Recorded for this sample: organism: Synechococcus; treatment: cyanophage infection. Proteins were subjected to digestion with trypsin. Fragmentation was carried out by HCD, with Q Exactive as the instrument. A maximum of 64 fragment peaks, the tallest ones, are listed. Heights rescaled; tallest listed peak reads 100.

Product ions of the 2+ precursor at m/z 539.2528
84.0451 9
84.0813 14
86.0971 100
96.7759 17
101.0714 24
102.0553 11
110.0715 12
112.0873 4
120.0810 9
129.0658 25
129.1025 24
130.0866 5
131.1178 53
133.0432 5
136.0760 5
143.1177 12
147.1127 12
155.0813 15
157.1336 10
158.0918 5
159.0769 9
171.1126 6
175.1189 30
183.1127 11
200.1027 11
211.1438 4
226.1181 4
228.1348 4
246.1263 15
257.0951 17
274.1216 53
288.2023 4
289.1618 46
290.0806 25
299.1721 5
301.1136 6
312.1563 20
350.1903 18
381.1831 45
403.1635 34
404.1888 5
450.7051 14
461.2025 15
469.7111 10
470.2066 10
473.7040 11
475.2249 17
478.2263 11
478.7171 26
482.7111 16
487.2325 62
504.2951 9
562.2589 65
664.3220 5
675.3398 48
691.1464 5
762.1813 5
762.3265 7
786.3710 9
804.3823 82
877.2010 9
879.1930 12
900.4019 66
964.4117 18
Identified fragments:
175.1189	y1 +R
289.1618	y2 +N
404.1888	y3 +D
475.2249	y4 +A
562.2589	y5 +S
675.3398	y6 +L
804.3823	y7 +E
964.4117	y8 +C[+57.0215]
482.7111	y8^2
274.1216	b2 +LC[+57.0215]
403.1635	b3 +E
158.0918	y1-NH3
786.3710	y7-H2O
473.7040	y8-H2O^2
246.1263	a2
159.0769	int(SA)
290.0806	int(C[+57.0215]E)
301.1136	int(ADN)
84.0451	immonium E-H2O
86.0971	immonium L/I
102.0553	immonium E
112.0873	immonium R-NH3
133.0432	immonium C(cam)
Call: LC[+57.0215]ELSADNR
Match confidence: almost certain
Close rivals: none
Calculated mass: 1076.4921 Da
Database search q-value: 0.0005
Peptide ends: one end was not made by the enzyme
Stretches of unproven order: none